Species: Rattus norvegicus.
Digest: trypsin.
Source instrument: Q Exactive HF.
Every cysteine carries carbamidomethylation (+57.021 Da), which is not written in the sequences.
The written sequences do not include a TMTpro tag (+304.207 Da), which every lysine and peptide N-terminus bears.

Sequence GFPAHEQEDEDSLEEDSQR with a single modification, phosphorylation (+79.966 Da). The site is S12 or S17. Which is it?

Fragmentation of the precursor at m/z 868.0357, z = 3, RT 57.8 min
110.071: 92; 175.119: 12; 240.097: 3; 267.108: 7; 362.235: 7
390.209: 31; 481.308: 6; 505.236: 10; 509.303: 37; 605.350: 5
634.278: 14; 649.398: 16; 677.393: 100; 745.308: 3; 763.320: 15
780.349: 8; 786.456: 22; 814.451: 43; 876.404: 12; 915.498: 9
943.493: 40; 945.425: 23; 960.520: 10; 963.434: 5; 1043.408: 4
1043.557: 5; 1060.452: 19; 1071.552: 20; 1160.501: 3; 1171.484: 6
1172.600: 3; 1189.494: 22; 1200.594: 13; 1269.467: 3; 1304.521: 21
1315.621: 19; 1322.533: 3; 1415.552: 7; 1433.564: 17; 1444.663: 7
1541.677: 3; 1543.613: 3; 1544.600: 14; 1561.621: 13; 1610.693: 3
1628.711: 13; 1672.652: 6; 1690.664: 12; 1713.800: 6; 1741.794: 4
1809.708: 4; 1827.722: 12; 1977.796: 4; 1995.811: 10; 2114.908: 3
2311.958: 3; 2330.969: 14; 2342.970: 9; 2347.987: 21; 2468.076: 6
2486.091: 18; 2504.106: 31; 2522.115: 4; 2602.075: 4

Supporting ion data: y3 at 390.209, y5 at 634.278 and y6 at 763.320. Fit: S12, not S17. GFPAHEQEDEDS[Phospho]LEEDSQR, modified at S12.

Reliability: 0.99
Marked peaks: y1 at 175.119, y3 at 390.209, y4 at 505.236, y5 at 634.278, y6 at 763.320, y7 at 876.404, y8 at 1043.408, b1 at 362.235, b2 at 509.303, b4 at 677.393, b5 at 814.451, b6 at 943.493, b7 at 1071.552, b8 at 1200.594, b9 at 1315.621, b10 at 1444.663, b11^2+ at 780.349, y6-18 at 745.308, y8-98 at 945.425, y9-98 at 1060.452, y10-98 at 1189.494, y10-18 at 1269.467, y11-98 at 1304.521, y12-98 at 1433.564, y13-98 at 1561.621, y14-98 at 1690.664, y15-98 at 1827.722, y17-98 at 1995.811, b11-18 at 1541.677, b12-98 at 1628.711, b13-98 at 1741.794, b16-98 at 2114.908, a2 at 481.308, a4 at 649.398, a5 at 786.456, a6 at 915.498, a7 at 1043.557, a8 at 1172.600, precursor at 2602.075, internal HE at 267.108, imm. H at 110.071